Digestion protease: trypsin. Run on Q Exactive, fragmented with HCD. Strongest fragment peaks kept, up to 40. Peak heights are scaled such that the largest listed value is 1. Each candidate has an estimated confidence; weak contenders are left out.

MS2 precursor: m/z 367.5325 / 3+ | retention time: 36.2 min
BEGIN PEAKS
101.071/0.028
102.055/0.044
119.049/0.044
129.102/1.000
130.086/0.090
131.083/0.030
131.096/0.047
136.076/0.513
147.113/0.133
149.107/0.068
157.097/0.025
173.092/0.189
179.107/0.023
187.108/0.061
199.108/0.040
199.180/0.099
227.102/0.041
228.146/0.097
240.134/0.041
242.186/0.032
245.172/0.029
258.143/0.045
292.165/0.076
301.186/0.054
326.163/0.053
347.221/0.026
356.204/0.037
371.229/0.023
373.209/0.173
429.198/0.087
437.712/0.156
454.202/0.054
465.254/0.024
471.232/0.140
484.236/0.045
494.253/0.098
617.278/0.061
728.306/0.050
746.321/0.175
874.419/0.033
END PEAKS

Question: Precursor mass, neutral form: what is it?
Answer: 1099.576 Da. Working: subtract the proton mass 1.00728 from the m/z, then multiply by 3.

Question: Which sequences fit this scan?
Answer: LLKEDEPEK
Estimated confidence: 0.99
Other contenders: none

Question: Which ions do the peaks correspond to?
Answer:
129.102  y1-H2O+
746.321  y6+
373.209  y3+
437.712  y7++
147.113  y1+
199.180  a2+
494.253  y8++
130.086  y1-NH3+
429.198  y7-NH3++
187.108  y3++
617.278  y5+
728.306  y6-H2O+
258.143  y2-H2O+
484.236  y4-H2O+
102.055  imm(E)
874.419  y7+
371.229  internal LKE

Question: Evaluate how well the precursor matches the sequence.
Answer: A theoretical m/z of 367.5326 puts the error at -0.4 ppm.

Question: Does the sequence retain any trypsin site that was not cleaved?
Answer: Yes: after K3 (1 in all).